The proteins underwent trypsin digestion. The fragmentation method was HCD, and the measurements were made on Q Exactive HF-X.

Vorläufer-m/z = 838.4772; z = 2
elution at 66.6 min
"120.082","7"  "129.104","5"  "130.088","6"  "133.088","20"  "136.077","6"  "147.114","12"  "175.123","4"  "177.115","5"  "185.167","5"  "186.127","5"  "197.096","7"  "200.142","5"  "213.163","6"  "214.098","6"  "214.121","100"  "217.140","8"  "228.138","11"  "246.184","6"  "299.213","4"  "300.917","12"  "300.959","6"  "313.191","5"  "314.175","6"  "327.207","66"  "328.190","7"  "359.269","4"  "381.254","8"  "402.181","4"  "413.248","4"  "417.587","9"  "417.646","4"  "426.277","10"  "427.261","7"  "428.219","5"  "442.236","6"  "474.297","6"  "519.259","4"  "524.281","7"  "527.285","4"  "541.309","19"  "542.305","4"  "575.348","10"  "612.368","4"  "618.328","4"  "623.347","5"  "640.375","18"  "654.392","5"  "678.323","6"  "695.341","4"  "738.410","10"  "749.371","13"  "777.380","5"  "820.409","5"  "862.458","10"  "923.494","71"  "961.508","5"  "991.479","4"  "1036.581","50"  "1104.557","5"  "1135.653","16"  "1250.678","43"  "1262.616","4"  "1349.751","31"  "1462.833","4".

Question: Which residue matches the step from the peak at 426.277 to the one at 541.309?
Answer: A difference of 115.032 is observed; it matches aspartate (D), residue mass 115.027.

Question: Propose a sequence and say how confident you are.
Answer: {"VNIVDVIGQYTDLVK": "firm"}

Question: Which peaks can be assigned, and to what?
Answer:
129.104: y1-H2O+
130.088: y1-NH3+
136.077: Imm-Y
147.114: y1+
185.167: int. IV-CO
186.127: a2+
197.096: b2-NH3+
200.142: int. NI-CO
213.163: int. IV
214.121: b2+
228.138: int. NI
246.184: y2+
299.213: a3+
314.175: int. VDV
327.207: b3+
328.190: int. IVD
359.269: y3+
426.277: b4+
427.261: int. IVDV
442.236: int. NIVD
474.297: y4+
524.281: b5-NH3+
541.309: b5+
575.348: y5+
623.347: b6-NH3+
640.375: b6+
738.410: y6+
923.494: y8+
1036.581: y9+
1135.653: y10+
1250.678: y11+
1349.751: y12+
1462.833: y13+

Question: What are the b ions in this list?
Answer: b2, b3, b4, b5 and b6.